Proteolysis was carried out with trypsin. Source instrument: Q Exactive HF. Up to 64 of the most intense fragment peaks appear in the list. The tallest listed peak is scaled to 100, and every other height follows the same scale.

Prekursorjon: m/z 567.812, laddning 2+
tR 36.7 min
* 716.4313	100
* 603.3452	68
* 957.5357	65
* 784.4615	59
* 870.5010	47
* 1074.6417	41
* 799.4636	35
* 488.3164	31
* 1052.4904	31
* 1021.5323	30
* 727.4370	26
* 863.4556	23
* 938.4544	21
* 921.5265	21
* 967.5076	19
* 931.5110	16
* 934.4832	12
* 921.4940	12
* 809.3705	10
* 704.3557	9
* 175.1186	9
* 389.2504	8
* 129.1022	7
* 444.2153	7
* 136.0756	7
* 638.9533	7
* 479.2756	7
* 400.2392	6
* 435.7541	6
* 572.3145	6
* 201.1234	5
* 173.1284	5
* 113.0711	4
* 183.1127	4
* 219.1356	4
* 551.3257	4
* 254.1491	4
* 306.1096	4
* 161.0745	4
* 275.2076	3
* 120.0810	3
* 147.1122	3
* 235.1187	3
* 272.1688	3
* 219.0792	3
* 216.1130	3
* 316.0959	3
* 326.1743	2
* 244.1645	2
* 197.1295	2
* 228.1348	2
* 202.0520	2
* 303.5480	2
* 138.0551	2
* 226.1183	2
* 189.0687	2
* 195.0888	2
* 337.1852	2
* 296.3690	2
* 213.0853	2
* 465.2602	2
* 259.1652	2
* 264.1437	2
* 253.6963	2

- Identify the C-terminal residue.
  Arginine (R)

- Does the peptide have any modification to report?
  Yes, list oxidation on M4.

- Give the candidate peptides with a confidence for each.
  LSAM(ox)LDVLTR - 99%

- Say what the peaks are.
  173.1284: a2+
175.1186: y1+
183.1127: b2-H2O+
201.1234: b2+
244.1645: a3+
254.1491: b3-H2O+
306.1096: SAM(ox) internal
389.2504: y3+
488.3164: y4+
603.3452: y5+
716.4313: y6+
799.4636: y7-CH4SO+
863.4556: y7+
870.5010: y8-CH4SO+
957.5357: y9-CH4SO+
1021.5323: y9+

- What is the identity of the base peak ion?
  m/z 716.4313 represents y6+, namely the last 6 residues (LDVLTR), charge 1+.

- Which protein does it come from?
  Uridine 5'-monophosphate synthase (CHLRE_01g048950v5, A0A2K3E7W9), residues 204 to 213.

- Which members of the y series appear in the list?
  y1, y3, y4, y5, y6, y7 and y9.

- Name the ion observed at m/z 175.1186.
  The signal at m/z 175.1186 is annotated y1+: the last residue (R), charge 1+.